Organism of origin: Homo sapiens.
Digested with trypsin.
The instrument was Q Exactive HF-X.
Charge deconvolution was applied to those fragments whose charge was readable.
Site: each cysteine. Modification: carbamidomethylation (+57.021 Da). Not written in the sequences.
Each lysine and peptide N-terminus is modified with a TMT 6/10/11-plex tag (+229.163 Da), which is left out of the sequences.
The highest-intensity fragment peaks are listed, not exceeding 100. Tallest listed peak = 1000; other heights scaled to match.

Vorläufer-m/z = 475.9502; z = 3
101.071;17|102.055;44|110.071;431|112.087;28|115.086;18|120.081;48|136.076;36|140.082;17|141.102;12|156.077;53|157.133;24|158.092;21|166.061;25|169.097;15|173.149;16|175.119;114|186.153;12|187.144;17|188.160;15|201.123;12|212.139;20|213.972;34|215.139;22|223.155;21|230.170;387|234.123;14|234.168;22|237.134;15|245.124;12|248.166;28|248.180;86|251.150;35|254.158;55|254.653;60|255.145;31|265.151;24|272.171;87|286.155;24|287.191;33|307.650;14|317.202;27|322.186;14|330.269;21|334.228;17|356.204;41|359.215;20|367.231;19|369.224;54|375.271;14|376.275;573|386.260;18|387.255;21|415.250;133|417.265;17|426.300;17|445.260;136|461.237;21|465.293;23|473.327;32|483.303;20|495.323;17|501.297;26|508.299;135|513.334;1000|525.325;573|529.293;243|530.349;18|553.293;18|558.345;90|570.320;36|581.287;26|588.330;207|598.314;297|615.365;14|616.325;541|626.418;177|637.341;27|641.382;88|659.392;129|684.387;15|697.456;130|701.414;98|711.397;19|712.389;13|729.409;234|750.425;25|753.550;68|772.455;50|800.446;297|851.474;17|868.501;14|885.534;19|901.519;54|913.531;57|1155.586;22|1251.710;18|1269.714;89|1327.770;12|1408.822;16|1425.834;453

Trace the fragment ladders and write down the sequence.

From precursor m/z 475.9502 and charge 3+, the neutral mass comes to 1424.829 Da.

y-ion ladder, read starting at the C-terminus, from H2O plus a proton (19.018):
y1 175.119: +156.101 = R
y2 272.171: +97.052 = P
y4 525.325: +253.154 = perhaps P + R (order unknown)
y? 868.501: +343.176 = an open gap
Delta (MH+ - last y): 557.34 = an open gap

Stepping through the b ions from the N-terminus, beginning from a proton (1.007):
b1 317.202: +316.195 = S with the terminal +229.16
b2 445.260: +128.058 = Q
b3 558.345: +113.085 = L/I
b4 659.392: +101.047 = T
b6 901.519: +242.127 = perhaps E + L/I (order unknown)

Partial sequence: SQLT[242.127 Da][253.154 Da]PR. Read L as L or I.

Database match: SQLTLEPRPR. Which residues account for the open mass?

242.127 = LE (calculated 242.127)
253.154 = PR (calculated 253.154)
Calculated mass 1424.830 Da; observed 1424.829 Da.

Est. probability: 99%
Assigned peaks: 175.119 (y(1)), 272.171 (y(2)), 525.325 (y(4)), 868.501 (y(7)), 317.202 (b(1)), 445.260 (b(2)), 558.345 (b(3)), 659.392 (b(4)), 901.519 (b(6)), 158.092 (y(1)-NH3), 255.145 (y(2)-NH3), 508.299 (y(4)-NH3), 254.653 (y(4)-NH3^2), 637.341 (y(5)-NH3), 750.425 (y(6)-NH3), 851.474 (y(7)-NH3), 641.382 (b(4)-H2O), 417.265 (a(2)), 530.349 (a(3)), 1425.834 (precursor), 101.071 (immonium Q), 102.055 (immonium E), 112.087 (immonium R-NH3), 230.170 (tag ion)